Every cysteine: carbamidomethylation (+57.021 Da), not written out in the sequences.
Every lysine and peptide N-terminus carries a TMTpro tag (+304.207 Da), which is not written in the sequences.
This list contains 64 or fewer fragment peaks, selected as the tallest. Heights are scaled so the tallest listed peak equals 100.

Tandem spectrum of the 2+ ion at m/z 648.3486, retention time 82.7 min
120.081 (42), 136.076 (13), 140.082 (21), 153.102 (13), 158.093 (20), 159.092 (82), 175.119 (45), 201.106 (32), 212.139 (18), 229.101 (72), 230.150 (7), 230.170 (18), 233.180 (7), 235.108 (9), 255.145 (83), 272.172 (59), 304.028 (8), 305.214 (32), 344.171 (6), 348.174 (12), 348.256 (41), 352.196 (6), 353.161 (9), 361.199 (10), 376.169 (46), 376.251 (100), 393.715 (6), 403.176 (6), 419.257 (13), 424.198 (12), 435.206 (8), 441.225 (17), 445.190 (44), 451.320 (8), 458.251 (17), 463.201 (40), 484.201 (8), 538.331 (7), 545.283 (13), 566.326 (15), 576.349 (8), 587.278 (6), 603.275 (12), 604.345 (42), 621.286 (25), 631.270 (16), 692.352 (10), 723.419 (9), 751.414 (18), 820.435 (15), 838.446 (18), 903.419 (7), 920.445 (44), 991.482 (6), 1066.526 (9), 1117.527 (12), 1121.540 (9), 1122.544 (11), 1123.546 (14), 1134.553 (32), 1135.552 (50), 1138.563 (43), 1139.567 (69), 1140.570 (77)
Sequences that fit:
  APMFSWPR, probability 0.99
PTMs: only the fixed ones | Formula: C55[13C]7H91N13[15N]2O13S | Monoisotopic mass: 1294.6817 Da | Error: +0.7 ppm | Share of listed intensity explained: 58% | Bond coverage: 6 of 7 | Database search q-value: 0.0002 | Measured neutral mass: 1294.683 Da
What each peak is:
| m/z | ion |
|---|---|
| 120.08 | immonium F |
| 158.09 | y1-NH3 |
| 159.09 | immonium W |
| 175.12 | y1 |
| 201.11 | int(PM-CO) |
| 229.10 | int(PM) |
| 235.11 | int(FS) |
| 255.15 | y2-NH3 |
| 272.17 | y2 |
| 305.21 | intact tag |
| 348.26 | a1 |
| 376.17 | int(PMF) |
| 376.25 | b1 |
| 441.23 | y3-NH3 |
| 458.25 | y3 |
| 463.20 | int(PMFS) |
| 545.28 | y4 |
| 576.35 | a3 |
| 604.35 | b3 |
| 692.35 | y5 |
| 723.42 | a4 |
| 751.41 | b4 |
| 820.44 | b5-H2O |
| 838.45 | b5 |
| 903.42 | y7-NH3 |
| 920.45 | y7 |

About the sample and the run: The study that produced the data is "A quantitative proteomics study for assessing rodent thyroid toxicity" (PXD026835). Derived from Rattus norvegicus. Sample conditions: strain: Wistar (RjHan:WI), male; material: liver; fraction: 2. Digestion enzyme: trypsin. Run on Q Exactive HF, fragmented with HCD.